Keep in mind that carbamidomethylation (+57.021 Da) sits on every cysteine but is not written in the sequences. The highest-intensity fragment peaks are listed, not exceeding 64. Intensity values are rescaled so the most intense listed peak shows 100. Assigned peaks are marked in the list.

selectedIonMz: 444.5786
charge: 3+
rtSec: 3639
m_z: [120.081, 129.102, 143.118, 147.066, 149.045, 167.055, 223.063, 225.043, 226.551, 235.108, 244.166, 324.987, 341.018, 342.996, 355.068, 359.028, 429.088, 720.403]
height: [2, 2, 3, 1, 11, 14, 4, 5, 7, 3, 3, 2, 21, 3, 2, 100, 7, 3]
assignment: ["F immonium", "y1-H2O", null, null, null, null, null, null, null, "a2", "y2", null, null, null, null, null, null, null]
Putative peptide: DFGKELGVLEPK
Assignment confidence: low, 60%
Measured neutral mass: 1330.714 Da

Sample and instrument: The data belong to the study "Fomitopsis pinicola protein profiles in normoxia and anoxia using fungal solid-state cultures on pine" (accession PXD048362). Sample species: Fomitopsis pinicola. Proteins run briefly into SDS-PAGE, excised as a single band, trypsin digested; peptides analysed by LC-MS/MS on an Orbitrap (Q-Exactive HF / Exploris 480). Proteolytic enzyme: trypsin. Source instrument: Orbitrap Exploris 480.